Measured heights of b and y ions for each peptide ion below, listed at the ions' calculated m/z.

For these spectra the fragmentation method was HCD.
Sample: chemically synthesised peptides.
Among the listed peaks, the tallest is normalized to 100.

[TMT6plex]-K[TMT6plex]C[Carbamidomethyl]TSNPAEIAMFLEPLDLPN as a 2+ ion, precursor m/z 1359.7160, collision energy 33
{133.061, 1} <y1>
{230.114, 42} <y2>
{343.198, 9} <y3>
{587.428, 5} <b1>
{668.361, 19} <y6>
{747.459, 2} <b2>
{765.921, 100} <b10++>
{797.404, 2} <y7>
{831.441, 63} <b11++>
{848.506, 2} <b3>
{904.976, 43} <b12++>
{935.538, 4} <b4>
{961.518, 13} <b13++>
{1026.039, 22} <b14++>
{1049.581, 18} <b5>
{1188.621, 4} <b17++>
{1217.671, 4} <b7>
{1346.714, 12} <b8>
{1459.798, 7} <b9>
{1530.835, 6} <b10>
{1661.875, 4} <b11>
{1808.944, 2} <b12>

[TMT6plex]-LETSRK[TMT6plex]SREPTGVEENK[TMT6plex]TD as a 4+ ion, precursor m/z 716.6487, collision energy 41
{134.045, 11} <y1>
{235.092, 21} <y2>
{343.254, 22} <b1>
{408.742, 13} <b5++>
{472.297, 51} <b2>
{472.961, 25} <b8+++>
{515.975, 12} <b9+++>
{573.345, 21} <b3>
{582.009, 7} <b11+++>
{592.350, 43} <y3>
{601.016, 11} <b12+++>
{630.887, 8} <b7++>
{634.039, 12} <b13+++>
{677.053, 34} <b14+++>
{706.393, 100} <y4>
{720.067, 25} <b15+++>
{758.081, 21} <b16+++>
{764.417, 13} <y16+++>
{773.459, 16} <b9++>
{798.099, 15} <y17+++>
{816.478, 13} <b5>
{835.436, 47} <y5>
{964.478, 31} <y6>
{1120.568, 12} <y8>
{1136.619, 20} <b16++>
{1146.121, 10} <y16++>
{1318.669, 15} <y10>

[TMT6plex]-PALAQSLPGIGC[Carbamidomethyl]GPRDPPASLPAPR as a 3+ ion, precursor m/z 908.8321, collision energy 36
{175.119, 4} <y1>
{272.172, 3} <y2>
{398.260, 14} <b2>
{440.262, 6} <y4>
{453.264, 2} <y9++>
{511.344, 13} <b3>
{553.346, 2} <y5>
{582.381, 10} <b4>
{640.378, 1} <y6>
{665.865, 1} <y13++>
{710.440, 8} <b5>
{774.391, 2} <y15++>
{797.472, 11} <b6>
{808.468, 2} <y8>
{852.974, 1} <b15++>
{859.444, 1} <y17++>
{905.520, 100} <y9>
{907.970, 10} <y18++>
{910.488, 45} <b16++>
{964.512, 2} <y19++>
{1008.028, 7} <y20++>
{1020.547, 2} <y10>
{1064.630, 2} <b9>
{1072.057, 5} <y21++>
{1086.575, 8} <b20++>
{1107.576, 13} <y22++>
{1143.117, 6} <b21++>
{1164.118, 7} <y23++>
{1177.714, 2} <b10>
{1191.644, 2} <b22++>
{1199.637, 3} <y24++>
{1227.162, 4} <b23++>
{1275.689, 4} <b24++>

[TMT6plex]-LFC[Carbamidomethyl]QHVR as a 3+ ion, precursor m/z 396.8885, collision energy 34
{175.119, 50} <y1>
{206.127, 26} <y3++>
{274.187, 58} <y2>
{343.254, 100} <b1>
{350.171, 5} <y5++>
{411.246, 72} <y3>
{423.706, 7} <y6++>
{458.239, 4} <b5++>
{490.323, 72} <b2>
{539.305, 22} <y4>
{650.353, 18} <b3>
{699.336, 9} <y5>
{778.412, 9} <b4>
{846.404, 5} <y6>

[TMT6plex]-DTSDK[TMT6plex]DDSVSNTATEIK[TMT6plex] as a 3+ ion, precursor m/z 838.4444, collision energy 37
{345.197, 66} <b1>
{376.276, 100} <y1>
{446.245, 17} <b2>
{489.360, 53} <y2>
{503.284, 4} <b5++>
{533.277, 12} <b3>
{560.798, 32} <b6++>
{618.311, 82} <b7++>
{618.402, 19} <y3>
{648.304, 82} <b4>
{661.827, 26} <b8++>
{697.372, 19} <y11++>
{711.362, 10} <b9++>
{719.450, 28} <y4>
{754.886, 7} <y12++>
{811.899, 13} <b11++>
{862.423, 7} <b12++>
{897.942, 4} <b13++>
{933.515, 2} <y13++>
{948.465, 5} <b14++>
{1005.562, 6} <b5>
{1012.987, 2} <b15++>
{1092.610, 7} <y8>
{1120.589, 7} <b6>
{1235.616, 12} <b7>
{1278.710, 5} <y10>
{1322.648, 4} <b8>
{1393.737, 3} <y11>
{1622.791, 1} <b11>

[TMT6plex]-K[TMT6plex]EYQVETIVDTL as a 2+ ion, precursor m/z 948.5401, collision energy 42
{132.102, 3} <y1>
{233.150, 8} <y2>
{587.428, 9} <b1>
{618.355, 100} <b6++>
{668.879, 39} <b7++>
{716.471, 10} <b2>
{725.421, 3} <b8++>
{832.469, 2} <b10++>
{879.534, 7} <b3>
{1007.593, 15} <b4>
{1106.661, 5} <b5>
{1180.610, 1} <y10>
{1235.704, 8} <b6>
{1336.751, 3} <b7>

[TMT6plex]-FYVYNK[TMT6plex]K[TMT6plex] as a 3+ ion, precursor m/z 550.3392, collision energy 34
{367.270, 7} <y2++>
{376.276, 30} <y1>
{377.239, 52} <b1>
{424.292, 17} <y3++>
{505.824, 50} <y4++>
{540.302, 36} <b2>
{555.358, 50} <y5++>
{636.889, 100} <y6++>
{639.370, 29} <b3>
{733.534, 4} <y2>
{802.434, 9} <b4>
{847.577, 8} <y3>
{1010.640, 9} <y4>